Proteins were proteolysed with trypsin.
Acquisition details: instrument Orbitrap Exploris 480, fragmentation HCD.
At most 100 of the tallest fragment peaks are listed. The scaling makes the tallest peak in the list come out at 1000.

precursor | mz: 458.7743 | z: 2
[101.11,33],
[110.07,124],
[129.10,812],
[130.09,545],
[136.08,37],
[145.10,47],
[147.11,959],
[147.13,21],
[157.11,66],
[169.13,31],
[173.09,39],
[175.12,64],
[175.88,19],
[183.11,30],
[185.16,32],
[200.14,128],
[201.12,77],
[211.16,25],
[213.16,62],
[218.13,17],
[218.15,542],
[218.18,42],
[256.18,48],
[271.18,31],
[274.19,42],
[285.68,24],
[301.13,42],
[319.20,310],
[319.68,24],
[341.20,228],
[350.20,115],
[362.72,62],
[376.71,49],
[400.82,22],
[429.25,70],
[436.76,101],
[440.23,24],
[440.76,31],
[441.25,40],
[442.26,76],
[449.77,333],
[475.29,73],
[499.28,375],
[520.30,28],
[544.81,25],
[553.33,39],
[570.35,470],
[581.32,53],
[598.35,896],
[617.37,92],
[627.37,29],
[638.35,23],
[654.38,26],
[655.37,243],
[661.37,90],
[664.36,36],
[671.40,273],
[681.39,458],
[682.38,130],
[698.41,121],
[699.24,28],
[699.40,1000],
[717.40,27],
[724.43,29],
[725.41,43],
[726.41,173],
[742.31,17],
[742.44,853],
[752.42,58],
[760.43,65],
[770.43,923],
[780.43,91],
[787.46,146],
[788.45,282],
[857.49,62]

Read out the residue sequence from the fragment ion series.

Given a precursor m/z of 458.7743 and a charge of 2+, the neutral mass equals 915.534 Da.

The y ladder begins at 19.018 (water plus a proton) and is read from the C-terminus:
y1 147.11: +128.09 = K
y2 218.15: +71.04 = A
y3 319.20: +101.05 = T
y? 475.29: +156.09 = a gap that could be R, or G + V
y? 661.37: +186.08 = W
y? 760.43: +99.06 = V
From the final y ion to the full peptide (MH+): 156.11 = R

For the b series, read from the N-terminus and start from a proton (1.007):
b2 256.18: +255.17 = a gap that could be R + V
b3 442.26: +186.08 = W
b4 499.28: +57.02 = G
b5 598.35: +99.07 = V
b6 699.40: +101.05 = T
b7 770.43: +71.03 = A
Interval from the last b ion to the full peptide (MH+ less H2O): 128.10 = K

The matched peptide is RVWGVTAK, calculated mass 915.529 Da.

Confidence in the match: 99%
Peak labels: {"699.40": "b6", "147.11": "y1", "770.43": "b7", "598.35": "b5", "742.44": "a7", "129.10": "y1-H2O", "130.09": "y1-NH3", "218.15": "y2", "570.35": "a5", "681.39": "b6-H2O", "499.28": "b4", "449.77": "prec-H2O^2", "319.20": "y3", "671.40": "a6", "341.20": "b6-H2O^2", "200.14": "y2-H2O", "350.20": "b6^2", "661.37": "y6", "201.12": "y2-NH3", "442.26": "b3", "475.29": "y5", "760.43": "y7", "752.42": "b7-H2O", "581.32": "b5-NH3", "376.71": "b7-H2O^2", "256.18": "b2", "145.10": "internal TA-CO", "173.09": "internal TA", "101.11": "imm K"}